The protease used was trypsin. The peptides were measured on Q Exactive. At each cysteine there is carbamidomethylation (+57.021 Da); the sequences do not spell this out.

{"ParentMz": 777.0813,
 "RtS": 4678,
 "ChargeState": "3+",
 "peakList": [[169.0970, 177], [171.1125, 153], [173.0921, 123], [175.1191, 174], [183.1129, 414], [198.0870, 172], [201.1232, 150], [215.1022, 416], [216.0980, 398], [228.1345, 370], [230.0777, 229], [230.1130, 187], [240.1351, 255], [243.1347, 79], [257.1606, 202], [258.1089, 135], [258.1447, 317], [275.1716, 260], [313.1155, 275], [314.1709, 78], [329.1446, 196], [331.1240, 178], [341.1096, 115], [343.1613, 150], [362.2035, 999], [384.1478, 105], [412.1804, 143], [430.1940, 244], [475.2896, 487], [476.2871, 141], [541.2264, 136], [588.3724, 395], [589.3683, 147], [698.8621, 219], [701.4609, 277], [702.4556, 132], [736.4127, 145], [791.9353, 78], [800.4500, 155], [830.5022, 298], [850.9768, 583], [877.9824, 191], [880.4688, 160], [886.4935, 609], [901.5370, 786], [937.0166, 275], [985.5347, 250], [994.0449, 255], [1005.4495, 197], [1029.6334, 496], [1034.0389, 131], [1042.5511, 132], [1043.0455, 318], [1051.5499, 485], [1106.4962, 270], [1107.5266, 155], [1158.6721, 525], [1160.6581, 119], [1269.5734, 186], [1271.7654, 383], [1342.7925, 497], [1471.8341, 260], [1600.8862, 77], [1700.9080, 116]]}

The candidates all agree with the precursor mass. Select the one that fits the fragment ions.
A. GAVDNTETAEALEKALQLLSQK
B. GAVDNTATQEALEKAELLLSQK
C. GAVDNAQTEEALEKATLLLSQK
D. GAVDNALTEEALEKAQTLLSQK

GAVDNTATQEALEKAELLLSQK, candidate B. Matches (b and y ions) = 10 for A, 21 for B, 10 for C and 9 for D.

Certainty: 99%
Explained peaks: 275.1716: y2 +QK, 362.2035: y3 +S, 475.2896: y4 +L, 588.3724: y5 +L, 701.4609: y6 +L, 830.5022: y7 +E, 901.5370: y8 +A, 1029.6334: y9 +K, 1158.6721: y10 +E, 1271.7654: y11 +L, 1342.7925: y12 +A, 1471.8341: y13 +E, 736.4127: y13 2+, 800.4500: y14 2+ +Q, 850.9768: y15 2+ +T, 886.4935: y16 2+ +A, 937.0166: y17 2+ +T, 994.0449: y18 2+ +N, 1051.5499: y19 2+ +D, 228.1345: b3 +GAV, 343.1613: b4 +D, 257.1606: y2-H2O, 258.1447: y2-NH3, 173.0921: y3-NH3 2+, 791.9353: y14-NH3 2+, 877.9824: y16-NH3 2+, 985.5347: y18-NH3 2+, 1042.5511: y19-H2O 2+, 1043.0455: y19-NH3 2+, 541.2264: b6-NH3, 171.1125: internal AV, 183.1129: internal LS-H2O, 198.0870: internal NT-H2O, 201.1232: internal LS, 215.1022: internal VD, 216.0980: internal NT, 230.0777: internal DN, 230.1130: internal TQ, 243.1347: internal LE, 258.1089: internal QE, 313.1155: internal DNT-H2O, 314.1709: internal EAL, 329.1446: internal VDN, 331.1240: internal DNT, 430.1940: internal VDNT